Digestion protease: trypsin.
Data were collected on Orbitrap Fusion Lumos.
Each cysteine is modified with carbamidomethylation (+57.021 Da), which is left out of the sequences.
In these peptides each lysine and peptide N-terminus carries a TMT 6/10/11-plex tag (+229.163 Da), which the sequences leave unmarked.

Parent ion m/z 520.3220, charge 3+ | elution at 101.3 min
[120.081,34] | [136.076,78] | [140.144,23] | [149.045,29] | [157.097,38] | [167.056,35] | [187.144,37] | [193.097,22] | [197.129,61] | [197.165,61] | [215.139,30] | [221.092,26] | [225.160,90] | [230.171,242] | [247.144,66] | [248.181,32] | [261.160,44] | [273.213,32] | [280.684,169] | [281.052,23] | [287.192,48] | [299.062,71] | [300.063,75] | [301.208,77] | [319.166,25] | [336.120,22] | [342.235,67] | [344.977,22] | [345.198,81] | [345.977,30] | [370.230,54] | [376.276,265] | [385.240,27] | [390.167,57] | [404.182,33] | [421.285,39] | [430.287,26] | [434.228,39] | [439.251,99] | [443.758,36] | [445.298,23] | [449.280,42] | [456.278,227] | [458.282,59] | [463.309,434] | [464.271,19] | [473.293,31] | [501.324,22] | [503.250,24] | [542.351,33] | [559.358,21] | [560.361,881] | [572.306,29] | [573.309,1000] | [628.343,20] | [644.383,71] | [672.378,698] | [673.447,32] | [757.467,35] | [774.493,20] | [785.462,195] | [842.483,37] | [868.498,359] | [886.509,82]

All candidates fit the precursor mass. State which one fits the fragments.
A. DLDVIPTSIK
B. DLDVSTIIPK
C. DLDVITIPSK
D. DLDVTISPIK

Option C.

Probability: 0.99
Labelled peaks: y1 (376.276) | y2 (463.309) | y3 (560.361) | y3^2 (280.684) | y4 (673.447) | y5 (774.493) | b1 (345.198) | b2 (458.282) | b3 (573.309) | b4 (672.378) | b5 (785.462) | b6 (886.509) | y2-H2O (445.298) | y3-H2O (542.351) | y5-NH3 (757.467) | b6-H2O (868.498) | a2 (430.287) | a4 (644.383) | internal IT-CO (187.144) | internal IT-H2O (197.129) | internal IT (215.139) | intact tag (230.171)